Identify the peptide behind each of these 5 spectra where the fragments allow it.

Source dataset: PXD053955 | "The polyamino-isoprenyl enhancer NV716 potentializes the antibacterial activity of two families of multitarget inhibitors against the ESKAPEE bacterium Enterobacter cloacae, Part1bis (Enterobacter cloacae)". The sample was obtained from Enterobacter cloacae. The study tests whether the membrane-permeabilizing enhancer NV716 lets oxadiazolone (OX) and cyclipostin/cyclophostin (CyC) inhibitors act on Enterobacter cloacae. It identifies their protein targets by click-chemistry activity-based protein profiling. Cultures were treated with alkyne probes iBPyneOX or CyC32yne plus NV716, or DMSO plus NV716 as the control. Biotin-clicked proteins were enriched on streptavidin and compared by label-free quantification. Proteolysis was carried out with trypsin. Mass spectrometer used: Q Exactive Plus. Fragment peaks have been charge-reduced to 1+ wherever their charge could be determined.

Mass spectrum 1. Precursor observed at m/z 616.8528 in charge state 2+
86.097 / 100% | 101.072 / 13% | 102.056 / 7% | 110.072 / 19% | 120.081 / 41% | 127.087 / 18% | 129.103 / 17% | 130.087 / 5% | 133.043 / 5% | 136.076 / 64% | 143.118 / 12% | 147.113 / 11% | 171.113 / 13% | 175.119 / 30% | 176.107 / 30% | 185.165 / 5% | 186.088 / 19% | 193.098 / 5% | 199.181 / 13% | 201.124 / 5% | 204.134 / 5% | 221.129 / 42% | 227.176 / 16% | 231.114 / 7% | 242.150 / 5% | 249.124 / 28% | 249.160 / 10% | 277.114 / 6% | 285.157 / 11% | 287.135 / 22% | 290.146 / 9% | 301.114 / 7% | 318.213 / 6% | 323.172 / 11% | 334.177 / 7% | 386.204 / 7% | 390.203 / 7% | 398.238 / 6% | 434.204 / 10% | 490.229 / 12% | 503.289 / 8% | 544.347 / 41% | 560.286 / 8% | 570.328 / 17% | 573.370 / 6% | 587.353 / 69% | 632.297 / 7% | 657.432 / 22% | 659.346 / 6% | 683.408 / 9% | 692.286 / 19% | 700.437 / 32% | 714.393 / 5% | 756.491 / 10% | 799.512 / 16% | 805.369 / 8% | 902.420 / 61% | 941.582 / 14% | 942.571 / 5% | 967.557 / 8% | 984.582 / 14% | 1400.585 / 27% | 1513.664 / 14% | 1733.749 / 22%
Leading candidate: FTGQVLPTAK[Carbamyl]K (good, 90%)
Matched peaks:
86.097 / 100% [Imm-L/I] | 101.072 / 13% [Imm-Q] | 102.056 / 7% [?] | 110.072 / 19% [?] | 120.081 / 41% [Imm-F] | 127.087 / 18% [?] | 129.103 / 17% [y1-H2O] | 130.087 / 5% [y1-NH3] | 133.043 / 5% [?] | 136.076 / 64% [?] | 143.118 / 12% [?] | 147.113 / 11% [y1] | 171.113 / 13% [?] | 175.119 / 30% [?] | 176.107 / 30% [?] | 185.165 / 5% [?] | 186.088 / 19% [?] | 193.098 / 5% [?] | 199.181 / 13% [?] | 201.124 / 5% [?] | 204.134 / 5% [?] | 221.129 / 42% [a2] | 227.176 / 16% [?] | 231.114 / 7% [b2-H2O] | 242.150 / 5% [?] | 249.124 / 28% [b2] | 249.160 / 10% [?] | 277.114 / 6% [?] | 285.157 / 11% [int. GQV] | 287.135 / 22% [int. TGQ] | 290.146 / 9% [?] | 301.114 / 7% [?] | 318.213 / 6% [y2] | 323.172 / 11% [?] | 334.177 / 7% [?] | 386.204 / 7% [int. TGQV] | 390.203 / 7% [?] | 398.238 / 6% [int. GQVL] | 434.204 / 10% [b4] | 490.229 / 12% [?] | 503.289 / 8% [?] | 544.347 / 41% [?] | 560.286 / 8% [?] | 570.328 / 17% [y5-NH3] | 573.370 / 6% [?] | 587.353 / 69% [y5] | 632.297 / 7% [?] | 657.432 / 22% [?] | 659.346 / 6% [?] | 683.408 / 9% [y6-NH3] | 692.286 / 19% [?] | 700.437 / 32% [y6] | 714.393 / 5% [?] | 756.491 / 10% [?] | 799.512 / 16% [y7] | 805.369 / 8% [?] | 902.420 / 61% [?] | 941.582 / 14% [?] | 942.571 / 5% [?] | 967.557 / 8% [y9-NH3] | 984.582 / 14% [y9] | 1400.585 / 27% [?] | 1513.664 / 14% [?] | 1733.749 / 22% [?]

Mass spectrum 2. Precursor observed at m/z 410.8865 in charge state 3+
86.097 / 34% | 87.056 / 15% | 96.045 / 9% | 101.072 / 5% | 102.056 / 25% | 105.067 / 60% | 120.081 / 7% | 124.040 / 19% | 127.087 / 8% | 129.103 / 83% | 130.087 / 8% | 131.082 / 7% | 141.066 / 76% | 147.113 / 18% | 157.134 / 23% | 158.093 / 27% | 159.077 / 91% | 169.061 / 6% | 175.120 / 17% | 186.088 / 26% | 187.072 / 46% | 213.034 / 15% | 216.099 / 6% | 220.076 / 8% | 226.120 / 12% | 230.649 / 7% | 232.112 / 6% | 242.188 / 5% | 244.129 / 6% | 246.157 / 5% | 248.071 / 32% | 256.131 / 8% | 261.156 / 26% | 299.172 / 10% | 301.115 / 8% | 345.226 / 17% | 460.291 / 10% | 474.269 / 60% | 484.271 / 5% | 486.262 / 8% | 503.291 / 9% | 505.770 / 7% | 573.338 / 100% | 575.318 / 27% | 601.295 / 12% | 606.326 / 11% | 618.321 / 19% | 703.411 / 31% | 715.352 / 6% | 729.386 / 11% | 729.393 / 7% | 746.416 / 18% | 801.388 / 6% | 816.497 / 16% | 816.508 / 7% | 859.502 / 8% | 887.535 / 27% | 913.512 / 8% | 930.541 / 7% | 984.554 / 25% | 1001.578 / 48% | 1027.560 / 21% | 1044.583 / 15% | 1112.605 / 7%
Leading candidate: GENALK[Carbamyl]DAKNK (tentative, 50%) / GENALKDAK[Carbamyl]NK (speculative, 35%)
Same sequence; the site is what is uncertain.
Matched peaks (first sequence):
86.097 / 34% [Imm-L/I] | 87.056 / 15% [Imm-N] | 96.045 / 9% [?] | 101.072 / 5% [?] | 102.056 / 25% [Imm-E] | 105.067 / 60% [?] | 120.081 / 7% [?] | 124.040 / 19% [?] | 127.087 / 8% [?] | 129.103 / 83% [y1-H2O] | 130.087 / 8% [y1-NH3] | 131.082 / 7% [y2^2+] | 141.066 / 76% [?] | 147.113 / 18% [y1] | 157.134 / 23% [?] | 158.093 / 27% [?] | 159.077 / 91% [a2] | 169.061 / 6% [b2-H2O] | 175.120 / 17% [?] | 186.088 / 26% [?] | 187.072 / 46% [b2] | 213.034 / 15% [?] | 216.099 / 6% [?] | 220.076 / 8% [?] | 226.120 / 12% [?] | 230.649 / 7% [y4^2+] | 232.112 / 6% [?] | 242.188 / 5% [?] | 244.129 / 6% [y2-NH3] | 246.157 / 5% [?] | 248.071 / 32% [?] | 256.131 / 8% [?] | 261.156 / 26% [y2] | 299.172 / 10% [int. NAL] | 301.115 / 8% [b3] | 345.226 / 17% [?] | 460.291 / 10% [y4] | 474.269 / 60% [?] | 484.271 / 5% [?] | 486.262 / 8% [?] | 503.291 / 9% [?] | 505.770 / 7% [?] | 573.338 / 100% [?] | 575.318 / 27% [y5] | 601.295 / 12% [?] | 606.326 / 11% [?] | 618.321 / 19% [?] | 703.411 / 31% [?] | 715.352 / 6% [?] | 729.386 / 11% [y6-NH3] | 729.393 / 7% [?] | 746.416 / 18% [y6] | 801.388 / 6% [?] | 816.497 / 16% [?] | 816.508 / 7% [?] | 859.502 / 8% [y7] | 887.535 / 27% [?] | 913.512 / 8% [y8-NH3] | 930.541 / 7% [y8] | 984.554 / 25% [?] | 1001.578 / 48% [?] | 1027.560 / 21% [y9-NH3] | 1044.583 / 15% [y9] | 1112.605 / 7% [?]

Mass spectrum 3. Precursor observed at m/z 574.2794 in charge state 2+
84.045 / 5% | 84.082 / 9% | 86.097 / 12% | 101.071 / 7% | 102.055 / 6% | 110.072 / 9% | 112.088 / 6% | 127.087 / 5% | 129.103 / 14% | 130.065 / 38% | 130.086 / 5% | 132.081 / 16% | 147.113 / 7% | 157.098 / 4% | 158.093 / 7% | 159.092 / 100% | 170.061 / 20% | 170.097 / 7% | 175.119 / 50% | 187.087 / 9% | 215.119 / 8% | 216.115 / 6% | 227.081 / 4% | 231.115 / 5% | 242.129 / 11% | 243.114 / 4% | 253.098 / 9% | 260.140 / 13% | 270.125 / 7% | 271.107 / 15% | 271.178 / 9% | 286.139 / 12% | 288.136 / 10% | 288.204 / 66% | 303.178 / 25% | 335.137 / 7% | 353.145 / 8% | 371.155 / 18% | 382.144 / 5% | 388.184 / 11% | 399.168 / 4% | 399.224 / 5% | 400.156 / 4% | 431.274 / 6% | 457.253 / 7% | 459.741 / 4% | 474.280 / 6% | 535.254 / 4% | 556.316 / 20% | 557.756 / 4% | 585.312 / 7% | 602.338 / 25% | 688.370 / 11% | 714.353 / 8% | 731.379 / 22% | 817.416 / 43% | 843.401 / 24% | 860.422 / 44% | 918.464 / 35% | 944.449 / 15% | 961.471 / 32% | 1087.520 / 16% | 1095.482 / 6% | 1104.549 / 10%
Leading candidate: WTEEQK[Carbamyl]QR (good, 90%)
Matched peaks:
84.045 / 5% [Imm-E-H2O] | 84.082 / 9% [?] | 86.097 / 12% [?] | 101.071 / 7% [Imm-Q] | 102.055 / 6% [Imm-E] | 110.072 / 9% [?] | 112.088 / 6% [Imm-R-NH3] | 127.087 / 5% [?] | 129.103 / 14% [?] | 130.065 / 38% [?] | 130.086 / 5% [?] | 132.081 / 16% [?] | 147.113 / 7% [?] | 157.098 / 4% [?] | 158.093 / 7% [y1-NH3] | 159.092 / 100% [Imm-W] | 170.061 / 20% [?] | 170.097 / 7% [?] | 175.119 / 50% [y1] | 187.087 / 9% [?] | 215.119 / 8% [?] | 216.115 / 6% [?] | 227.081 / 4% [?] | 231.115 / 5% [?] | 242.129 / 11% [?] | 243.114 / 4% [?] | 253.098 / 9% [?] | 260.140 / 13% [a2] | 270.125 / 7% [b2-H2O] | 271.107 / 15% [?] | 271.178 / 9% [?] | 286.139 / 12% [?] | 288.136 / 10% [b2] | 288.204 / 66% [?] | 303.178 / 25% [y2] | 335.137 / 7% [?] | 353.145 / 8% [?] | 371.155 / 18% [?] | 382.144 / 5% [?] | 388.184 / 11% [?] | 399.168 / 4% [b3-H2O] | 399.224 / 5% [?] | 400.156 / 4% [?] | 431.274 / 6% [?] | 457.253 / 7% [y3-NH3] | 459.741 / 4% [?] | 474.280 / 6% [y3] | 535.254 / 4% [?] | 556.316 / 20% [?] | 557.756 / 4% [?] | 585.312 / 7% [y4-NH3] | 602.338 / 25% [y4] | 688.370 / 11% [?] | 714.353 / 8% [y5-NH3] | 731.379 / 22% [y5] | 817.416 / 43% [?] | 843.401 / 24% [y6-NH3] | 860.422 / 44% [y6] | 918.464 / 35% [?] | 944.449 / 15% [y7-NH3] | 961.471 / 32% [y7] | 1087.520 / 16% [?] | 1095.482 / 6% [?] | 1104.549 / 10% [?]

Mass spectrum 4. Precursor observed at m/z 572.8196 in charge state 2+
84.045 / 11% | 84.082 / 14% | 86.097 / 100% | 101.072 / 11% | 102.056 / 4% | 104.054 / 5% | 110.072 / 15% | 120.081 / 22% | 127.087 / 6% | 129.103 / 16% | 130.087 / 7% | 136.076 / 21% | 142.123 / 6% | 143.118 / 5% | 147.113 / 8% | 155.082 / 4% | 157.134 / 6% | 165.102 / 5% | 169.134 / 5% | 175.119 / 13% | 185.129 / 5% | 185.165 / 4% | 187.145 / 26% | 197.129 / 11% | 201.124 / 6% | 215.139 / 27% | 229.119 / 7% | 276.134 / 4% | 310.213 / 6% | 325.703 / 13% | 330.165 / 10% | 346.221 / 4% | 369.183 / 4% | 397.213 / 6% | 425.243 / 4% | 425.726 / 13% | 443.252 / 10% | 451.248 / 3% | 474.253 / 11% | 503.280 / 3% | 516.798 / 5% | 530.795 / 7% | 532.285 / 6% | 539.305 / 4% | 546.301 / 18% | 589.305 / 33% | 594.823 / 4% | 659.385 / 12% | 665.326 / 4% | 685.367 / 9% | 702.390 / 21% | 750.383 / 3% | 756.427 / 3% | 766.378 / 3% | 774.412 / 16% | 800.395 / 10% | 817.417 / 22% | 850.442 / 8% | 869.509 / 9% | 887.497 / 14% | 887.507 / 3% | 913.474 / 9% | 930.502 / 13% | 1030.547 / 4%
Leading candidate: LTLDLGGEK[Carbamyl]R (good, 90%)
Matched peaks:
84.045 / 11% [Imm-E-H2O] | 84.082 / 14% [?] | 86.097 / 100% [Imm-L/I] | 101.072 / 11% [?] | 102.056 / 4% [Imm-E] | 104.054 / 5% [?] | 110.072 / 15% [?] | 120.081 / 22% [?] | 127.087 / 6% [?] | 129.103 / 16% [?] | 130.087 / 7% [?] | 136.076 / 21% [?] | 142.123 / 6% [?] | 143.118 / 5% [?] | 147.113 / 8% [?] | 155.082 / 4% [?] | 157.134 / 6% [?] | 165.102 / 5% [?] | 169.134 / 5% [?] | 175.119 / 13% [y1] | 185.129 / 5% [?] | 185.165 / 4% [?] | 187.145 / 26% [a2] | 197.129 / 11% [b2-H2O] | 201.124 / 6% [int. LD-CO] | 215.139 / 27% [b2] | 229.119 / 7% [int. LD] | 276.134 / 4% [?] | 310.213 / 6% [b3-H2O] | 325.703 / 13% [?] | 330.165 / 10% [int. TLD] | 346.221 / 4% [y2] | 369.183 / 4% [?] | 397.213 / 6% [?] | 425.243 / 4% [b4-H2O] | 425.726 / 13% [?] | 443.252 / 10% [b4] | 451.248 / 3% [?] | 474.253 / 11% [?] | 503.280 / 3% [?] | 516.798 / 5% [?] | 530.795 / 7% [?] | 532.285 / 6% [y4] | 539.305 / 4% [?] | 546.301 / 18% [?] | 589.305 / 33% [y5] | 594.823 / 4% [?] | 659.385 / 12% [?] | 665.326 / 4% [?] | 685.367 / 9% [y6-NH3] | 702.390 / 21% [y6] | 750.383 / 3% [?] | 756.427 / 3% [?] | 766.378 / 3% [?] | 774.412 / 16% [?] | 800.395 / 10% [y7-NH3] | 817.417 / 22% [y7] | 850.442 / 8% [?] | 869.509 / 9% [?] | 887.497 / 14% [?] | 887.507 / 3% [?] | 913.474 / 9% [y8-NH3] | 930.502 / 13% [y8] | 1030.547 / 4% [?]

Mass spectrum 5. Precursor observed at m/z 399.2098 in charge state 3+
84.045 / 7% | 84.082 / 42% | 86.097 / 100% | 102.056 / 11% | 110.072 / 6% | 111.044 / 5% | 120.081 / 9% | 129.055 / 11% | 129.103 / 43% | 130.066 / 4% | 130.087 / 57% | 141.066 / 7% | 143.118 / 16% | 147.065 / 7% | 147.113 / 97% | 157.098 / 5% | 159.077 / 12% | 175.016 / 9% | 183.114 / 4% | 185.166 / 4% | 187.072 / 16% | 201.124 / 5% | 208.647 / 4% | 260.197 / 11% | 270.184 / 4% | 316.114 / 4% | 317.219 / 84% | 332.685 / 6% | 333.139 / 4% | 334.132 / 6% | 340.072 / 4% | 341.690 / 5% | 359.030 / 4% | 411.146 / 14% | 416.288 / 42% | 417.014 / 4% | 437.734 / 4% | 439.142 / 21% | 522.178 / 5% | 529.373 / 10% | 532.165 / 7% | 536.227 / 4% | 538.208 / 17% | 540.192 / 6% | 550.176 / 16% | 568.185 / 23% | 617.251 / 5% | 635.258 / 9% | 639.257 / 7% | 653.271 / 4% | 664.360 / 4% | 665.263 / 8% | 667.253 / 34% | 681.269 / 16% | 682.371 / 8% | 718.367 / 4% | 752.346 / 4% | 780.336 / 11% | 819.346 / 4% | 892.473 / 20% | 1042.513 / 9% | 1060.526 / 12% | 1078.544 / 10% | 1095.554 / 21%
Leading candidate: VGEEVEIVGIK with an aluminium ion in place of three protons (+23.958 Da); the site is not settled (good, 90%)
Matched peaks:
84.045 / 7% [Imm-E-H2O] | 84.082 / 42% [Imm-K-NH3] | 86.097 / 100% [Imm-L/I] | 102.056 / 11% [Imm-E] | 110.072 / 6% [?] | 111.044 / 5% [?] | 120.081 / 9% [?] | 129.055 / 11% [?] | 129.103 / 43% [a2] | 130.066 / 4% [?] | 130.087 / 57% [y1-NH3] | 141.066 / 7% [?] | 143.118 / 16% [?] | 147.065 / 7% [?] | 147.113 / 97% [y1] | 157.098 / 5% [b2] | 159.077 / 12% [int. GE-CO] | 175.016 / 9% [?] | 183.114 / 4% [?] | 185.166 / 4% [?] | 187.072 / 16% [int. GE] | 201.124 / 5% [?] | 208.647 / 4% [y4^2+] | 260.197 / 11% [y2] | 270.184 / 4% [int. IVG] | 316.114 / 4% [int. GEE] | 317.219 / 84% [y3] | 332.685 / 6% [y6-H2O^2+] | 333.139 / 4% [?] | 334.132 / 6% [?] | 340.072 / 4% [?] | 341.690 / 5% [y6^2+] | 359.030 / 4% [?] | 411.146 / 14% [?] | 416.288 / 42% [y4] | 417.014 / 4% [?] | 437.734 / 4% [?] | 439.142 / 21% [?] | 522.178 / 5% [?] | 529.373 / 10% [y5] | 532.165 / 7% [?] | 536.227 / 4% [?] | 538.208 / 17% [?] | 540.192 / 6% [?] | 550.176 / 16% [?] | 568.185 / 23% [?] | 617.251 / 5% [?] | 635.258 / 9% [?] | 639.257 / 7% [a6] | 653.271 / 4% [?] | 664.360 / 4% [y6-H2O] | 665.263 / 8% [?] | 667.253 / 34% [b6] | 681.269 / 16% [?] | 682.371 / 8% [y6] | 718.367 / 4% [?] | 752.346 / 4% [a7] | 780.336 / 11% [b7] | 819.346 / 4% [?] | 892.473 / 20% [y8-H2O] | 1042.513 / 9% [?] | 1060.526 / 12% [?] | 1078.544 / 10% [y10-H2O] | 1095.554 / 21% [?]